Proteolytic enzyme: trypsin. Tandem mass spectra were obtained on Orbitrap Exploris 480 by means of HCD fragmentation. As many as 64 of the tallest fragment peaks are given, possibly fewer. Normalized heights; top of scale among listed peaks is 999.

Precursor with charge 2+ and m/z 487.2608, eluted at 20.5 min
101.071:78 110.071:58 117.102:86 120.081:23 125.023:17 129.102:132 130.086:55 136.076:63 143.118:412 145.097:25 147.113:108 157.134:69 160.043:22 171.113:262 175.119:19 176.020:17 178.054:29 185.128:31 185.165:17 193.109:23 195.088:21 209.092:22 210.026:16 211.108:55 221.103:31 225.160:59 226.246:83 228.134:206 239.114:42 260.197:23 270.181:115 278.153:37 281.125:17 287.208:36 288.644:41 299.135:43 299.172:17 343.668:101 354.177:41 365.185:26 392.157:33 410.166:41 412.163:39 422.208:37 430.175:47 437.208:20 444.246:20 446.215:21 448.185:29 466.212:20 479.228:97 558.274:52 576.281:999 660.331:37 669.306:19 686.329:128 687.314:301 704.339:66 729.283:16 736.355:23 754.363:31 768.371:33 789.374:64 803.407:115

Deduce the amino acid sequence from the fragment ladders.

A neutral mass of 972.507 Da follows from the precursor at m/z 487.2608 with charge 2+.

y fragments, read from the C-terminus, starting with one water and one proton (19.018):
y1 147.113: +128.095 = K
y2 278.153: +131.040 = M
y3 365.185: +87.032 = S
y4 422.208: +57.023 = G
y5 479.228: +57.020 = G
y6 576.281: +97.053 = P
y7 704.339: +128.058 = Q
y8 803.407: +99.068 = V
Subtract the last y ion from the whole peptide (MH+): 170.11 = a mass that would fit A + V, or G + L/I

The b series goes from the N-terminus, and its starting value is a proton (1.007):
b2 171.113: +170.106 = a mass that would fit A + V, or G + L/I
b3 270.181: +99.068 = V

These singly charged ions give only part of the sequence: <gap 170.106>VQPGGSMK.

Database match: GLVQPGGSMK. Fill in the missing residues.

170.106: GL, 170.106 by calculation
Its calculated mass is 972.506 Da, and the precursor gives 972.507.

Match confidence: firm
Interpreted peaks: imm Q (101.071) | y1-H2O (129.102) | y1-NH3 (130.086) | a2 (143.118) | y1 (147.113) | b2 (171.113) | int(VQ) (228.134) | b3 (270.181) | y2 (278.153) | y6++ (288.644) | int(PGGS) (299.135) | y7-H2O++ (343.668) | y3 (365.185) | y4 (422.208) | int(PGGSM) (430.175) | y5 (479.228) | y6-H2O (558.274) | y6 (576.281) | y7-H2O (686.329) | y7-NH3 (687.314) | y7 (704.339) | y8 (803.407)